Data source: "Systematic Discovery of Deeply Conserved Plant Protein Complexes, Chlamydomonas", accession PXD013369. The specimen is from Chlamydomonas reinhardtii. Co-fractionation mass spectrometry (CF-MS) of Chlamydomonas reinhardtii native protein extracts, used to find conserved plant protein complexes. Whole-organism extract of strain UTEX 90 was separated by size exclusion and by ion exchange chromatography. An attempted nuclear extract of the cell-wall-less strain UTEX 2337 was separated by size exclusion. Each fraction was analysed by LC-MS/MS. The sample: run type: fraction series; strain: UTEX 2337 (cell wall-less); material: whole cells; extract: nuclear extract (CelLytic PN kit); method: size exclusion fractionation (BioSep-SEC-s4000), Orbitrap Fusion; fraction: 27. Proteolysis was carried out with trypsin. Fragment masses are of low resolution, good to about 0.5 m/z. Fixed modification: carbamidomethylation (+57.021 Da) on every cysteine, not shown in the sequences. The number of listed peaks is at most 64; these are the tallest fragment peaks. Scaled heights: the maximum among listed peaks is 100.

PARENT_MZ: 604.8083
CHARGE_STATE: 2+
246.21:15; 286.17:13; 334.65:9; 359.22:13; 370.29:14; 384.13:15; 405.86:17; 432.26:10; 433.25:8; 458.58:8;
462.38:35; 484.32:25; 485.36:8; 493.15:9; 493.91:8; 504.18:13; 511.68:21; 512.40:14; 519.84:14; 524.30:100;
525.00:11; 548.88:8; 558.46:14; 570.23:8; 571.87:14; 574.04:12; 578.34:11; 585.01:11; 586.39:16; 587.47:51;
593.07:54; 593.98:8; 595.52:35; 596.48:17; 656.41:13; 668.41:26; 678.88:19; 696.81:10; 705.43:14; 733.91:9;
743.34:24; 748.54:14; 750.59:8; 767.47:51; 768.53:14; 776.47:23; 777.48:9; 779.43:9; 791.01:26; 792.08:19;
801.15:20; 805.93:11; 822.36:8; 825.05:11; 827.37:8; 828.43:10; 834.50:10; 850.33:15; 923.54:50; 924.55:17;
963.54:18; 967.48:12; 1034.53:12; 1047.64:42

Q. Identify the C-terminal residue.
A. That is arginine (R).

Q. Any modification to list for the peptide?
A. Yes, the peptide is modified: oxidation on M6.

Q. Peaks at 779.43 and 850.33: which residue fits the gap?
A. The gap is 70.90, which matches alanine (A), residue mass 71.04.

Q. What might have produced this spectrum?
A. DAVFAM[Oxidation]QALAR (prob. 99%)

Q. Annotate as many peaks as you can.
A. 246.21 [y(2)], 286.17 [b(3)], 359.22 [y(3)], 433.25 [b(4)], 462.38 [y(8)++], 558.46 [y(5)], 595.52 [parent-H2O++], 705.43 [y(6)], 776.47 [y(7)], 777.48 [y(7) M+1], 779.43 [b(7)], 850.33 [b(8)], 923.54 [y(8)], 924.55 [y(8) M+1], 963.54 [b(9)], 1034.53 [b(10)]

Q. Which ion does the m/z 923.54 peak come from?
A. The peak at m/z 923.54 comes from y(8), that is, the last 8 residues (FAMQALAR), charge 1+.